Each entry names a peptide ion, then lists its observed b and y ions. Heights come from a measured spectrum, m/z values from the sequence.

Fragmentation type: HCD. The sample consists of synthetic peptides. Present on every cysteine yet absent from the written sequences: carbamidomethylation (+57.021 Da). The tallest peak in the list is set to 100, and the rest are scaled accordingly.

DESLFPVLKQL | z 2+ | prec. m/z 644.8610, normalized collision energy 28
132.102		4 <y1>
245.077		35 <b2>
260.160		11 <y2>
332.109		44 <b3>
349.234		5 <y6²⁺>
388.255		27 <y3>
422.768		6 <y7²⁺>
445.193		25 <b4>
501.340		13 <y4>
592.261		12 <b5>
600.408		3 <y5>
689.314		1 <b6>
697.461		100 <y6>
788.383		2 <b7>
844.529		35 <y7>
901.467		4 <b8>
957.613		4 <y8>
1044.645		8 <y9>
1157.620		3 <b10>

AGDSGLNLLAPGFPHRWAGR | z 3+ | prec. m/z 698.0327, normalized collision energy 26
129.066		3 <b2>
244.093		7 <b3>
331.125		6 <b4>
388.146		7 <b5>
440.238		6 <y7²⁺>
501.230		11 <b6>
542.283		1 <y9²⁺>
590.810		59 <y10²⁺>
615.273		5 <b7>
626.328		67 <y11²⁺>
682.870		100 <y12²⁺>
728.357		10 <b8>
739.412		43 <y13²⁺>
796.434		93 <y14²⁺>
841.441		5 <b9>
852.976		23 <y15²⁺>
881.487		39 <y16²⁺>
895.460		3 <b17²⁺>
912.479		5 <b10>
925.003		13 <y17²⁺>
982.516		5 <y18²⁺>
1011.027		3 <y19²⁺>

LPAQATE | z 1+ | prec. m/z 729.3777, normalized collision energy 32
211.144		51 <b2>
249.108		33 <y2>
282.181		26 <b3>
410.240		100 <b4>
448.204		30 <y4>
481.277		93 <b5>
616.294		69 <y6>